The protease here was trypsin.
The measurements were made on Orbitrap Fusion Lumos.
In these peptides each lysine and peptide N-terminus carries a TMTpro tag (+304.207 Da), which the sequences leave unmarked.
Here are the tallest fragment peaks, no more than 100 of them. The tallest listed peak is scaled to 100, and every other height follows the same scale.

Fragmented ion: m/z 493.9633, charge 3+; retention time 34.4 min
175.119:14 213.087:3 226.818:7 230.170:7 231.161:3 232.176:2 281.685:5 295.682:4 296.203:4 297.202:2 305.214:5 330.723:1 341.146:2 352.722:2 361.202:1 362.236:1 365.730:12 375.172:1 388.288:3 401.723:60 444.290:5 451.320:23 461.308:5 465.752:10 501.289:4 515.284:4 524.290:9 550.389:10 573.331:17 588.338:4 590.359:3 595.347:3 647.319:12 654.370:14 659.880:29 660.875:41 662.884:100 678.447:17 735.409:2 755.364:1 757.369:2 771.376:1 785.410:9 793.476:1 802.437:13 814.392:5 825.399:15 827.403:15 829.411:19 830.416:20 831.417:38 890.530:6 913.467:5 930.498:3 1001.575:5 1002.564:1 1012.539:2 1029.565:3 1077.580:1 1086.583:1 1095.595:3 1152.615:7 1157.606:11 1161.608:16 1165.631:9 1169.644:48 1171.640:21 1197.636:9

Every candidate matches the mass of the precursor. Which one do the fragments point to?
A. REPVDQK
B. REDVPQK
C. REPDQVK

Option C, REPDQVK. Matching the b and y ions to the spectrum gives 9 for A, 8 for B and 14 for C.

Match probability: 0.99
Fragment ions:
- y1 +K, 451.32
- y2 +V, 550.39
- y3 +Q, 678.45
- y4 +D, 793.48
- y5 +P, 890.53
- b1(2+) +R, 231.16
- b2 +E, 590.36
- b2(2+), 295.68
- b4 +PD, 802.44
- b4(2+), 401.72
- b5 +Q, 930.50
- b5(2+), 465.75
- b6 +V, 1029.57
- b6(2+), 515.28
- b2-NH3, 573.33
- b4-NH3, 785.41
- b5-NH3, 913.47
- b6-NH3, 1012.54
- a6, 1001.58
- int. PDQ, 341.15
- intact tag, 305.21